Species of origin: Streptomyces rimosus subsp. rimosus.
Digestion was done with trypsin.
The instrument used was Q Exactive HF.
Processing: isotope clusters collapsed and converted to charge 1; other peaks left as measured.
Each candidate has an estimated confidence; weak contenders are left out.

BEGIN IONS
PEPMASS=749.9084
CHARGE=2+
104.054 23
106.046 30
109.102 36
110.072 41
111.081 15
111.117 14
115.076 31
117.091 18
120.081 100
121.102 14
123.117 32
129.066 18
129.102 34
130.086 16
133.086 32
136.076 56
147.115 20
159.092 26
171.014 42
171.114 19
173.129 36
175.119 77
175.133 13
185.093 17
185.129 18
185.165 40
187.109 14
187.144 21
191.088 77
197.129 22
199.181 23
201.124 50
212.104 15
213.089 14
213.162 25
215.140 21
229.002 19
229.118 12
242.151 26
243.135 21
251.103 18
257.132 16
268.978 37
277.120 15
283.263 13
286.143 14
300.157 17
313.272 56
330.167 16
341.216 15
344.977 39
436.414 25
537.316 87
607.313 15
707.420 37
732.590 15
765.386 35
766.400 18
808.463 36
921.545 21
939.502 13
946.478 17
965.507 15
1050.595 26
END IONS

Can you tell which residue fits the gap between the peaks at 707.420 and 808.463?
Observed 101.043, residue mass 101.048, matched to threonine (T).

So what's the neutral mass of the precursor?
Applying (m/z − 1.00728) × 2 yields 1497.802 Da.

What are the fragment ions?
immonium M	104.054
immonium F	120.081
b2	171.114
y1	175.119
y5	537.316
y7	707.420
y8	808.463
y9	921.545
y10	1050.595

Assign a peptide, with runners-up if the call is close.
LGMFELTGLPPAPR (0.99)

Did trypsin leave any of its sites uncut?
None were missed.